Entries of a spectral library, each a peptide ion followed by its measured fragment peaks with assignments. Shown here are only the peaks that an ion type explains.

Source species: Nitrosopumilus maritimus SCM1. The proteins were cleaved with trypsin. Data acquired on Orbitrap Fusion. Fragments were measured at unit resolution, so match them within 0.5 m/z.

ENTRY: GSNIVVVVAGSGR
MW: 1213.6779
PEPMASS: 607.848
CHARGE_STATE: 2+
ion 259.1: 194 [b3+]
ion 344.2: 254 [a4+]
ion 372.2: 248 [b4+]
ion 376.2: 259 [y4+]
ion 447.3: 183 [y5+]
ion 454.2: 83 [b5-NH3+]
ion 471.3: 157 [b5+]
ion 546.3: 252 [y6+]
ion 547.3: 85 [y6+ M+1]
ion 645.5: 388 [y7+]
ion 646.5: 110 [y7+ M+1]
ion 744.5: 1000 [y8+]
ion 745.6: 293 [y8+ M+1]
ion 843.6: 861 [y9+]
ion 844.6: 358 [y9+ M+1]
ion 955.6: 109 [a11+]
END
Est. probability: 99%

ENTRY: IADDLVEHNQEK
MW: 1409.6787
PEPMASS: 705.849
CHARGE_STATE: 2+
ion 129.1: 562 [y1-H2O+]
ion 147.1: 247 [y1+]
ion 157.0: 634 [a2+]
ion 185.2: 745 [b2+]
ion 300.2: 269 [b3+]
ion 387.2: 300 [a4+ or y3-NH3+]
ion 415.1: 646 [b4+]
ion 500.3: 282 [a5+ or y4-H2O+]
ion 518.3: 520 [y4+]
ion 556.2: 393 [y9++]
ion 613.8: 463 [y10++]
ion 649.4: 673 [y11++]
ion 655.4: 580 [y5+]
ion 696.9: 237 [p-H2O++]
ion 784.4: 969 [y6+]
ion 785.3: 273 [y6+ M+1]
ion 883.4: 1000 [y7+]
ion 884.5: 542 [y7+ M+1]
ion 996.5: 279 [y8+]
ion 1111.6: 300 [y9+]
ion 1226.5: 807 [y10+]
ion 1227.6: 396 [y10+ M+1]
END
Est. probability: 99%

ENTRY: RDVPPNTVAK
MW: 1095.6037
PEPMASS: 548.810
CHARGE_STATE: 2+
ion 129.1: 720 [a1+]
ion 147.1: 834 [y1+]
ion 200.2: 289 [y2-H2O+]
ion 218.2: 811 [y2+]
ion 272.2: 253 [b2+]
ion 317.3: 207 [y3+]
ion 371.2: 419 [b3+]
ion 390.7: 910 [b7++]
ion 468.2: 230 [b4+]
ion 539.8: 310 [p-H2O++]
ion 679.4: 381 [b6+]
ion 680.5: 150 [b6+ M+1]
ion 726.5: 236 [y7+]
ion 762.5: 198 [b7-H2O+]
ion 780.5: 1000 [b7+]
ion 781.5: 291 [b7+ M+1]
ion 879.5: 821 [b8+]
ion 880.6: 263 [b8+ M+1]
ion 922.5: 282 [y9-H2O+ or a9+]
ion 950.5: 353 [b9+]
END
Est. probability: 99%

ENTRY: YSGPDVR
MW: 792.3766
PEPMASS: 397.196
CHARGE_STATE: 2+
ion 158.1: 59 [y1-NH3+]
ion 175.2: 230 [y1+]
ion 223.1: 400 [a2+]
ion 233.1: 54 [b2-H2O+]
ion 243.7: 125 [y4++]
ion 251.1: 105 [b2+]
ion 257.2: 43 [y2-NH3+]
ion 274.3: 1000 [y2+]
ion 290.1: 45 [b3-H2O+]
ion 389.3: 92 [y3+]
ion 486.3: 99 [y4+]
ion 492.2: 42 [a5+]
ion 526.3: 46 [y5-NH3+]
ion 543.3: 597 [y5+]
ion 544.3: 167 [y5+ M+1]
ion 612.4: 57 [y6-H2O+]
ion 630.4: 722 [y6+]
ion 631.4: 223 [y6+ M+1]
END
Est. probability: 99%